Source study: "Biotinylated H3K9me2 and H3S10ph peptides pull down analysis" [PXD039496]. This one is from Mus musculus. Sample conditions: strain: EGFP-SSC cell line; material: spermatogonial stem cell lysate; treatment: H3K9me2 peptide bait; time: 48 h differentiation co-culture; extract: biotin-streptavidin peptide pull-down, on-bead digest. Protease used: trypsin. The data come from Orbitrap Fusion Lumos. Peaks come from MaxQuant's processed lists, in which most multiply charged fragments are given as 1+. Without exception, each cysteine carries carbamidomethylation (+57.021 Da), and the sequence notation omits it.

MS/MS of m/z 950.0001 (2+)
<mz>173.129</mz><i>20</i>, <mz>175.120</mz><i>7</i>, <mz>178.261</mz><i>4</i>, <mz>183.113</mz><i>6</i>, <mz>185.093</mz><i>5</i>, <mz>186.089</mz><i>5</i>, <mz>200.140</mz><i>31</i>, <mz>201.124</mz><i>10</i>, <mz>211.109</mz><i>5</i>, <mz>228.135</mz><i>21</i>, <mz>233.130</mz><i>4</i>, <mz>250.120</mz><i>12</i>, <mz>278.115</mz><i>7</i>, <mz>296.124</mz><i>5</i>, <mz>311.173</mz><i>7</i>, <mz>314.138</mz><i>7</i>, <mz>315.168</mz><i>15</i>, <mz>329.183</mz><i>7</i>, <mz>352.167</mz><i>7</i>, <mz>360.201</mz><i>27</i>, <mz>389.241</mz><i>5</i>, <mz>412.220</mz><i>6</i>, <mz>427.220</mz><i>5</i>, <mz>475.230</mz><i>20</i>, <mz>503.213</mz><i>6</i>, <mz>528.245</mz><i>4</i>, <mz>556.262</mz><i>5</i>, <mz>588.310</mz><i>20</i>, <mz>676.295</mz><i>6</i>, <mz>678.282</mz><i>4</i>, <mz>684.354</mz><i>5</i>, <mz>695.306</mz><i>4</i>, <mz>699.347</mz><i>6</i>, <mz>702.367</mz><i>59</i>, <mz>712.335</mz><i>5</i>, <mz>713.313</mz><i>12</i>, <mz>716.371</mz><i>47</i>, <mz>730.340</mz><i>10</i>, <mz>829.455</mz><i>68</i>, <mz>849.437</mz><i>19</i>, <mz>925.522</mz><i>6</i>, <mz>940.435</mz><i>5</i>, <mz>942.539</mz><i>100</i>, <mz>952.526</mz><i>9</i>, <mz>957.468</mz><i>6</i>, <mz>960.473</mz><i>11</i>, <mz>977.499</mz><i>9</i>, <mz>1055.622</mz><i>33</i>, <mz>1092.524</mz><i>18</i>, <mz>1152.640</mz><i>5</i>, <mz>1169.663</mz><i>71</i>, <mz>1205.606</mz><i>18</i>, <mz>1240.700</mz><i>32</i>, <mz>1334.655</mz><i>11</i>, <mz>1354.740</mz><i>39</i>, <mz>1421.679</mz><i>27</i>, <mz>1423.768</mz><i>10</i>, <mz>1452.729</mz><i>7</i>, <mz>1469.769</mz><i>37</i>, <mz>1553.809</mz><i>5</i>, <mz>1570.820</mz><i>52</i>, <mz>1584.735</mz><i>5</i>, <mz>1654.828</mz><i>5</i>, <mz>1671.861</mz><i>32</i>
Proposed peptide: NLTTDNANILLQIDNAR [almost certain, 99%]
Molecular formula: C79H135N25O29
Monoisotopic mass: 1897.9858 Da
Source protein: Keratin, type I cytoskeletal 10 (KRT10, P13645)
Residues: 212-228
Taxon: Homo sapiens
Precursor neutral mass: 1897.986 Da
Labelled peaks: y8 942.539, y10 1169.663, y7 829.455, y14 1570.820, y6 716.371, y12 1354.740, y13 1469.769, y9 1055.622, y11 1240.700, y15 1671.861, a2 200.140, y3 360.201, b2 228.135, y5 588.310, y4 475.230, b7-NH3 713.313, b7 730.340, b3-H2O 311.173, y13-NH3 1452.729, b3 329.183, y1 175.120, b4-H2O 412.220, y8-NH3 925.522, y6-NH3 699.347, b9 957.468, b2-NH3 211.109, b9-NH3 940.435, y15-NH3 1654.828, y14-NH3 1553.809, int NA 186.089, y10-NH3 1152.640, b7-H2O 712.335